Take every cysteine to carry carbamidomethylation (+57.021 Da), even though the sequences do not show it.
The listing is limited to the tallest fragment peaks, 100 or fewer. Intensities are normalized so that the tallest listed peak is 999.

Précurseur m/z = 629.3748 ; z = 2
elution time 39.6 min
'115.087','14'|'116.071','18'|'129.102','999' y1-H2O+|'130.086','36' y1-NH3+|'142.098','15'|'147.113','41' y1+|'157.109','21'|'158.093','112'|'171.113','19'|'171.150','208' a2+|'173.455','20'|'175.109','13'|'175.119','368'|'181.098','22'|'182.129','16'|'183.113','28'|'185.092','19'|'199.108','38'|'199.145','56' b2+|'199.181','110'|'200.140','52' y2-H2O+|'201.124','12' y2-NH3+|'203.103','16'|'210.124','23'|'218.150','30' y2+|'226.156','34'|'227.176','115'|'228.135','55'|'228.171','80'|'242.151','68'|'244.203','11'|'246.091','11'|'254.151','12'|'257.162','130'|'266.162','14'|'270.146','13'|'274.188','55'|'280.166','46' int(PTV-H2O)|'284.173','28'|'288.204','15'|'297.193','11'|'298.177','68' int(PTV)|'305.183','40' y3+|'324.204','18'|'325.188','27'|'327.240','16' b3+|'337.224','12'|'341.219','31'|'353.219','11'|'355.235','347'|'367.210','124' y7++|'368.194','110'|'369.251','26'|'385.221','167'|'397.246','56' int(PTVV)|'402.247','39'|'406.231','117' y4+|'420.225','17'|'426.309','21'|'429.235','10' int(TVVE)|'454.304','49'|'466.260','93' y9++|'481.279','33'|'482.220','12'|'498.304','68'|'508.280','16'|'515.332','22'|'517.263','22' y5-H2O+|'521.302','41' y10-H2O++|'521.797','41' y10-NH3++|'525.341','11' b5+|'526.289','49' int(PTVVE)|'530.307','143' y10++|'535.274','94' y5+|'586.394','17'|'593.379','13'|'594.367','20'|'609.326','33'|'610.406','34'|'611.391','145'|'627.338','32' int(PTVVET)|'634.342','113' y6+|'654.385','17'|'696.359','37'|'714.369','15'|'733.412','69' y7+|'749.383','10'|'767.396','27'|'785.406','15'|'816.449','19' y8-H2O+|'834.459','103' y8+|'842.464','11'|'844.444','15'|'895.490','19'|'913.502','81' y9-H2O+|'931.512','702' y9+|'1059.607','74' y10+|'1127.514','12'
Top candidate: VVKPTVVETSAK, very high, 99%
Mods: none
Chemical formula: C56H100N14O18
Mass error: +0.8 ppm
Intensity explained: 55%
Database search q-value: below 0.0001
Protein match: Autotransporter domain-containing protein (HMPREF0397_1414, D5RDX9)
Protein positions: 1865-1876
Species: Fusobacterium nucleatum
Order taken from the database: none

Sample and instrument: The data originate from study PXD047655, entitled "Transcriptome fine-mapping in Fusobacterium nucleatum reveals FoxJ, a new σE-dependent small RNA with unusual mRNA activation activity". This one is from Fusobacterium nucleatum subsp. nucleatum ATCC 23726. The sample: strain: ATCC 23726; material: cells; genome: NZ_CP028109.1. Digested with trypsin. Instrument: Orbitrap Fusion, HCD.